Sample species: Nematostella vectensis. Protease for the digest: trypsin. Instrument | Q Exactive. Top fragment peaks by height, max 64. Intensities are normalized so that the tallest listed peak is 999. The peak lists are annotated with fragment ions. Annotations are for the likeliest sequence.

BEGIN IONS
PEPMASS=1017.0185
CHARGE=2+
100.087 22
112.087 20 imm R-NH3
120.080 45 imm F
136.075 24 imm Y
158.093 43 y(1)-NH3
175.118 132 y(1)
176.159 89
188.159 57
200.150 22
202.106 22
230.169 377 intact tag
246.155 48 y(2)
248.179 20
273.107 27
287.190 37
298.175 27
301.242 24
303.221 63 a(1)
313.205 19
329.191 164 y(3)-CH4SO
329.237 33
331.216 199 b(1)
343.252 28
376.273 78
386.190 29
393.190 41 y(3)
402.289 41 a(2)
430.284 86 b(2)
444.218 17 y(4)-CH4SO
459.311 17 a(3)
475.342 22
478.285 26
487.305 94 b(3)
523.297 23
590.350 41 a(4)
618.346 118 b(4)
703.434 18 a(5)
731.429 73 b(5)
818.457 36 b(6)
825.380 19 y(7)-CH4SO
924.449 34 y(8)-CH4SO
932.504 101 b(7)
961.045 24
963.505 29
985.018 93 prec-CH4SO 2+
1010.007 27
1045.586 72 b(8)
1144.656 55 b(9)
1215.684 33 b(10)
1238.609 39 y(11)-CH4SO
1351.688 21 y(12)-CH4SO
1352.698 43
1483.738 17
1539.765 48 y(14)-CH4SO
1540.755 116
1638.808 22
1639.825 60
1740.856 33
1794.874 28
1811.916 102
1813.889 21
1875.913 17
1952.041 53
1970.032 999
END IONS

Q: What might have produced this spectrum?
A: (tmt)-TVGMLSNIVAFYDM(ox)AR (0.99)